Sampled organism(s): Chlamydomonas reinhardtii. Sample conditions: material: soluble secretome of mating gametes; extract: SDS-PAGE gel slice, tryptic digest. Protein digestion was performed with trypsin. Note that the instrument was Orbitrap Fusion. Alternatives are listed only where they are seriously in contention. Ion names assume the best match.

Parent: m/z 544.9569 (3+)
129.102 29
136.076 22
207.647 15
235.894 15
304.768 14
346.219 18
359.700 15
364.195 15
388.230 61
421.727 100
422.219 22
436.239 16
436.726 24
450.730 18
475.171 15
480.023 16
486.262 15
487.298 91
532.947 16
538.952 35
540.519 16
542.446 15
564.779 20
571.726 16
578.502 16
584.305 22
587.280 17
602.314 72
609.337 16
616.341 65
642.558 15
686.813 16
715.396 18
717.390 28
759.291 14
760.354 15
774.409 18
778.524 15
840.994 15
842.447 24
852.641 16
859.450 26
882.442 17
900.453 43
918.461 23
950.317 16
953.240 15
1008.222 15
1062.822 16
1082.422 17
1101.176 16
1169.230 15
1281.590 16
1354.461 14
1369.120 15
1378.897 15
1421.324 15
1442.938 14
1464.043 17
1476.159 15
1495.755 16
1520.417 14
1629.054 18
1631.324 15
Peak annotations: 388.23: y3, 422.22: y8-H2O 2+, 450.73: y9-H2O 2+, 487.30: y4, 538.95: p-H2O 3+, 564.78: b12-H2O 2+, 584.31: b6-H2O, 602.31: b6, 616.34: y5, 715.40: b7, 717.39: y6, 774.41: y7, 859.45: b9, 900.45: y9-H2O, 918.46: y9
Peptide: KVESSALGSGTEVVNR
Conf.: high
Competing matches: none
Mods: none
Error: +0.6 ppm
Matched intensity: 39%
Bond coverage: 7 of 15
Protein match: EF-hand domain-containing protein (CHLRE_17g718900v5, A0A2K3CQ62)
Order not shown by the fragments: K1-A6, G8-S9, V14-R16